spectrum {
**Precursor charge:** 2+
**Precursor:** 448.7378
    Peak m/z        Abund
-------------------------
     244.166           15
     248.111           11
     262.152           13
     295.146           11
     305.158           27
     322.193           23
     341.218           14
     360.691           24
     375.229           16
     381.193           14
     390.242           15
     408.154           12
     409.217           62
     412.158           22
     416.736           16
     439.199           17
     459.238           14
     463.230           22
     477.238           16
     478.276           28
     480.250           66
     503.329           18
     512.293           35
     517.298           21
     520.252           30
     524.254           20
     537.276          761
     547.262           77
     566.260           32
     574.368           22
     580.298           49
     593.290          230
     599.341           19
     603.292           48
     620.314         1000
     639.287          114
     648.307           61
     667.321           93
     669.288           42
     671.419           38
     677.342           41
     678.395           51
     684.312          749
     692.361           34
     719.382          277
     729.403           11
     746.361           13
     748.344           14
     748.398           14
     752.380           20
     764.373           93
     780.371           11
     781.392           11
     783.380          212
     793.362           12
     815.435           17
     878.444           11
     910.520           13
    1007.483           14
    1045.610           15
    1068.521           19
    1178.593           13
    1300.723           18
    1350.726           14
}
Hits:
1) IVM(+15.99)GASFR - almost certain
Theoretical neutral mass: 895.4586 Da
Intensity explained: 66%
Bond coverage: 5 of 7
Species: Mus musculus
Neutral mass: 895.461 Da
Stretches of unproven order: S6-R8
What each peak is:
y(2)-NH3	305.158
y(3)	409.217
parent-CH4SO 2+	416.736
y(4)-NH3	463.230
y(4)	480.250
y(5)-NH3	520.252
y(5)	537.276
y(6)-CH4SO	620.314
y(6)	684.312
y(7)-CH4SO	719.382
y(7)	783.380

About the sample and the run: Taxonomy: Mus musculus. Sample conditions: treatment: proximity-dependent biotinylation of Lima1 interactors; extract: anti-biotin antibody enrichment of biotinylated peptides. Enzymatic digestion was performed using trypsin. Spectra were acquired on timsTOF Pro. Peaks come from MaxQuant's processed lists, in which most multiply charged fragments are given as 1+.